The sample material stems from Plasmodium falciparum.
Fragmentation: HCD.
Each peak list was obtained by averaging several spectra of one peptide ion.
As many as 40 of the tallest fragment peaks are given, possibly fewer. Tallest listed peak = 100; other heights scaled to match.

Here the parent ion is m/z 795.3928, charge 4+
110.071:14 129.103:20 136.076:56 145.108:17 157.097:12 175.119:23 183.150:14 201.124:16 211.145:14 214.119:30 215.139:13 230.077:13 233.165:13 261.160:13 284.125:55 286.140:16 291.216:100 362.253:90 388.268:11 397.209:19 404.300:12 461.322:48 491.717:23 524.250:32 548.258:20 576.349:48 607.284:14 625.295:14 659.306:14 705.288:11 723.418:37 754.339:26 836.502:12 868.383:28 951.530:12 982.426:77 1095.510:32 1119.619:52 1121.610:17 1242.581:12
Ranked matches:
- [iTRAQ4plex]-SYETENNIFLTC[Carbamidomethyl]SENLPADLFDVAK[iTRAQ4plex]: near certain, 99%
Modified residues: an iTRAQ 4-plex tag on the N-terminus, carbamidomethylation on C12 and an iTRAQ 4-plex tag on K25 | Chemical formula: C135[13C]6H216N32[15N]2O47S | Calculated mass: 3177.5420 Da | Bonds covered: 15 of 24
Identified fragments: 136.08 -> imm Y, 145.11 -> whole tag, 183.15 -> int LP-CO, 211.15 -> int LP, 215.14 -> int LT, 233.17 -> int IF-CO, 261.16 -> int IF, 284.13 -> int PAD, 286.14 -> int DVA, 291.22 -> y1, 362.25 -> y2, 397.21 -> int LPAD, 461.32 -> y3, 524.25 -> b3, 576.35 -> y4, 607.28 -> b4-H2O, 625.30 -> b4, 659.31 -> int PADLFD, 723.42 -> y5, 754.34 -> b5, 836.50 -> y6, 868.38 -> b6, 951.53 -> y7, 982.43 -> b7, 1095.51 -> b8, 1119.62 -> y9, 1242.58 -> b9